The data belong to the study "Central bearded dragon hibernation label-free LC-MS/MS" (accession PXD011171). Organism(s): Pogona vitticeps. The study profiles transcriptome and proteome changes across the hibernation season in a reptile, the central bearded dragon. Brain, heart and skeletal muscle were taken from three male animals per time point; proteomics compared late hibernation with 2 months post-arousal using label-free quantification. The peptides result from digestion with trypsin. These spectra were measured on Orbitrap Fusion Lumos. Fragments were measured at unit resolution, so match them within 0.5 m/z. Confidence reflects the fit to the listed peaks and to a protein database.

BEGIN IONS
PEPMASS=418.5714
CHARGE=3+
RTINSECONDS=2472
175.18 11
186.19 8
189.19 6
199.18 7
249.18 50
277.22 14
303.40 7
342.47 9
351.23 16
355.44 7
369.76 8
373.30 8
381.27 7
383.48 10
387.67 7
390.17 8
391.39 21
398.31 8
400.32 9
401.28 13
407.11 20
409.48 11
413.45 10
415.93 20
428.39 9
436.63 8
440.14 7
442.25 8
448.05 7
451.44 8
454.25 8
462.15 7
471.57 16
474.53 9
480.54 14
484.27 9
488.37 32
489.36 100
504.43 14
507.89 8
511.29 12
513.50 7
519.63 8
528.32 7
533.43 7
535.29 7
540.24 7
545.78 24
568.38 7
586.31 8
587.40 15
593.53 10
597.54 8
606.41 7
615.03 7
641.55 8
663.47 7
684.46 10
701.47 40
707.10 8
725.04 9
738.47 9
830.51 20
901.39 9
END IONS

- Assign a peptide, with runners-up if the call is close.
  YIFENVGKKR
P(correct): 99%
Alternatives: none close

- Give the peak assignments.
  [(175.18, "y1"), (249.18, "a2"), (277.22, "b2"), (351.23, "y6^2"), (415.93, "y7^2"), (488.37, "y4"), (489.36, "y8^2"), (535.29, "b4-18"), (540.24, "b9^2"), (545.78, "y9^2"), (587.40, "y5"), (684.46, "y6-17"), (701.47, "y6"), (830.51, "y7")]

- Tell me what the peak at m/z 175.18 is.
  m/z 175.18 represents y1, namely the last residue (R), charge 1+.

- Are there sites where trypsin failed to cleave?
  Cleavage was missed after K8 and K9, for a total of 2.